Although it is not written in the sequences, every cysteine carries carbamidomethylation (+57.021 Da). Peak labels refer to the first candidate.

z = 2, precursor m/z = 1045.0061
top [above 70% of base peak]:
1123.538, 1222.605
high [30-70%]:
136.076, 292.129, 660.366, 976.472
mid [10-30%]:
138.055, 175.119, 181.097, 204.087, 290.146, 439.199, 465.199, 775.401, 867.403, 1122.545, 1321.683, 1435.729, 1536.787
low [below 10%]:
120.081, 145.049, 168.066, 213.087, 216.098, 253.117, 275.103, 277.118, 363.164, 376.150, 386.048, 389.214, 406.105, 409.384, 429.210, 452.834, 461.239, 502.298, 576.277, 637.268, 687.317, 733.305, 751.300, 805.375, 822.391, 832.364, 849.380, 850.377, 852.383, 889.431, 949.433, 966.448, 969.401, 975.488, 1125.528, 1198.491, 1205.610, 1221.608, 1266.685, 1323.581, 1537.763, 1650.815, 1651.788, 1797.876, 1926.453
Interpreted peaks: 120.08: immonium F | 136.08: immonium Y | 175.12: y1 | 216.10: internal NT | 275.10: b2-NH3 | 290.15: y2 | 292.13: b2 | 363.16: internal FNT | 389.21: y3 | 429.21: internal NTNV | 439.20: b3 | 502.30: y4 | 637.27: b5-NH3 | 660.37: y6 | 751.30: b6-NH3 | 775.40: y7 | 849.38: b7-H2O | 850.38: b7-NH3 | 867.40: b7 | 889.43: y8 | 949.43: b8-NH3 | 976.47: y9 | 1123.54: y10 | 1222.61: y11 | 1321.68: y12 | 1435.73: y13 | 1536.79: y14 | 1650.82: y15 | 1797.88: y16
Sequences that fit:
  YQFNTNVVFSNN(deam)GTLVDR (0.98)
Mods: deamidation on N12
Calculated mass: 2087.9912 Da
Matched intensity: 69%
From protein: Biotinidase (BTD, P43251)
Protein positions: 192-209
Order taken from the database: Y1-Q2, G13-T14

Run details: Sampled organism(s): Homo sapiens. The protein sample was treated with trypsin for digestion. Peptide fragmentation: HCD.